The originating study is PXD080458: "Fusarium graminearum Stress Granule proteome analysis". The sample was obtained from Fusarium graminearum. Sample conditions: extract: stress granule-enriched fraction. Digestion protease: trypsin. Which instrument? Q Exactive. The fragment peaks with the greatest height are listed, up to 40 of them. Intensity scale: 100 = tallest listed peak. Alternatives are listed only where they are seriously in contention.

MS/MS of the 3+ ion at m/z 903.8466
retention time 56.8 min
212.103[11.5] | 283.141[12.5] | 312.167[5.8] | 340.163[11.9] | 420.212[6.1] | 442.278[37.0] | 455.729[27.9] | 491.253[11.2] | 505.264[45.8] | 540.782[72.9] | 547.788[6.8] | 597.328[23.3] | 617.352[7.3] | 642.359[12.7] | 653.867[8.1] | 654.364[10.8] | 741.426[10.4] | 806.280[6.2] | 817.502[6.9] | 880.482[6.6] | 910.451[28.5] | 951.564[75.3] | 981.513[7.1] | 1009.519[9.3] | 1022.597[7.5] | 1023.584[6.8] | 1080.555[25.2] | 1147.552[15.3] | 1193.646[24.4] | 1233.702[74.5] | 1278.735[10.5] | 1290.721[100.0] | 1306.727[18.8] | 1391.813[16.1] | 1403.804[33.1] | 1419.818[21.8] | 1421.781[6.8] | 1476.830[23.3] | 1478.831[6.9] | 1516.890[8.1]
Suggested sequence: GNARPTGGAGAVALLIGPNAPIVAEPGLR, 0.90
Modified residues: none
Chemical formula: C119H201N37O35
Precursor mass error: +3.5 ppm
Explained intensity: 90%
Bonds covered: 13 of 28
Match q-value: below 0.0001
Species: Gibberella zeae
Observed mass: 2708.518 Da
Annotation: 212.103 internal-PN, 283.141 internal-PNA, 340.163 internal-GPNA, 420.212 b(10)^2, 442.278 y(4), 455.729 b(11)^2, 505.264 b(12)^2, 540.782 b(13)^2, 597.328 b(14)^2, 617.352 y(12)^2, 642.359 y(6), 653.867 b(15)^2, 654.364 b(15)^2 13C, 741.426 y(7), 910.451 b(11), 951.564 y(9), 1009.519 b(12), 1022.597 y(10), 1080.555 b(13), 1193.646 b(14), 1233.702 y(12), 1278.735 a(15), 1290.721 y(13), 1306.727 b(15), 1391.813 a(16), 1403.804 y(14), 1419.818 b(16), 1476.830 b(17), 1516.890 y(15)